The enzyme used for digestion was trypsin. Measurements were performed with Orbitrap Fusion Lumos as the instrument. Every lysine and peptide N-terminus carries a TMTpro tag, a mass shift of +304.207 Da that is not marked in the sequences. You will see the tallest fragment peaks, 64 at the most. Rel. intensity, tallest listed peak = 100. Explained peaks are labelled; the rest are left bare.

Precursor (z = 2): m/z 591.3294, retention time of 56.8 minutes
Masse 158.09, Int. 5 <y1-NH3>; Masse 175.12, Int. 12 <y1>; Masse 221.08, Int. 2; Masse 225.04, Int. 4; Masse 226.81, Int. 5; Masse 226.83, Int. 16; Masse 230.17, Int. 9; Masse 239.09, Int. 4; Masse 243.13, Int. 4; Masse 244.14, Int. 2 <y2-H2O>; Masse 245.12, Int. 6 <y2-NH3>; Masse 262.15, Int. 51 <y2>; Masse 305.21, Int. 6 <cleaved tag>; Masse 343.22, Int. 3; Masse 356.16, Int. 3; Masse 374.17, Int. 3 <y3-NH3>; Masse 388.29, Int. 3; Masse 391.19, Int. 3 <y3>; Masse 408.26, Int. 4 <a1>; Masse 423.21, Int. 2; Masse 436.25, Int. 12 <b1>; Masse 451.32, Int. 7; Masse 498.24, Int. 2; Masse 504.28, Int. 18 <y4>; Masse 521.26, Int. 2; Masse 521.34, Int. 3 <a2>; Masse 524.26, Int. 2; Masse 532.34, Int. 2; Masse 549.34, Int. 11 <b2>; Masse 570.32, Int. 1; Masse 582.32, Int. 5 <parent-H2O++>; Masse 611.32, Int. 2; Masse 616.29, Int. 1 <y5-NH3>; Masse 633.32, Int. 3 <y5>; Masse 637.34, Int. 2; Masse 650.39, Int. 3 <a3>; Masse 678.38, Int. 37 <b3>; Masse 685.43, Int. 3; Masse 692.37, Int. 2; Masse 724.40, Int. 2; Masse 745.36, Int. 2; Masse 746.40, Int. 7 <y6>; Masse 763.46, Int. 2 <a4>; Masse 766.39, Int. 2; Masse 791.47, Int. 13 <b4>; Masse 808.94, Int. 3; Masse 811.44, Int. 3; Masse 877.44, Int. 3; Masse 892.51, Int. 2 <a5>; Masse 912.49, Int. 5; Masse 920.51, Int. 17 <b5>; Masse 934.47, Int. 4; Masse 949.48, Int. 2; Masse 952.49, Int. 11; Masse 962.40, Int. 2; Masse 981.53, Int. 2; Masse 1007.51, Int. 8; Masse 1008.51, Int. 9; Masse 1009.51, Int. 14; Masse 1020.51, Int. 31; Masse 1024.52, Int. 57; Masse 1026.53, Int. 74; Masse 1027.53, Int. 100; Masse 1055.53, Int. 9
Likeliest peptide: MIEIESR (prob. 99%)
Molecular formula: C44[13C]7H89N11[15N]2O16S
Mass error: -0.3 ppm
Matched intensity: 35%
Measured neutral mass: 1180.644 Da